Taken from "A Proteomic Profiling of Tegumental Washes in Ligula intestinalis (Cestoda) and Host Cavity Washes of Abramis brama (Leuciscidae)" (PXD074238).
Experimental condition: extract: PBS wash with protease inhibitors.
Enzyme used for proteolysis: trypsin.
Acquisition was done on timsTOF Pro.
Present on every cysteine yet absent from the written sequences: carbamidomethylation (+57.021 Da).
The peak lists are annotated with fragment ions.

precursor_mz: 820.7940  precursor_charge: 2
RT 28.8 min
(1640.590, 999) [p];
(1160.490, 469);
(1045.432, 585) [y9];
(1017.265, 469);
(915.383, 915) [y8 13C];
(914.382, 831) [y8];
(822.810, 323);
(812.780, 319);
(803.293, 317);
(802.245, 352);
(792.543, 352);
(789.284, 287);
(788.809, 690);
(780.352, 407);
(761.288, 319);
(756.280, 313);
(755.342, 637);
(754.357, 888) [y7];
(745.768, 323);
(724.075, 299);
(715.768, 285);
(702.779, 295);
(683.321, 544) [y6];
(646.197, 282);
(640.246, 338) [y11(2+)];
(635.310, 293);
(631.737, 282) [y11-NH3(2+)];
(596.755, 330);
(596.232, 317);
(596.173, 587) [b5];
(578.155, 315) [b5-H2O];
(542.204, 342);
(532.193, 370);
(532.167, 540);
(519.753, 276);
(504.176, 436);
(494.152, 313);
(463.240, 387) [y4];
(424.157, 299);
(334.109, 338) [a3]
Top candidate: MDDSM[Oxidation]MCAGYMQGK - likely, 70%; M[Oxidation]DDSMMCAGYMQGK - long shot, 20%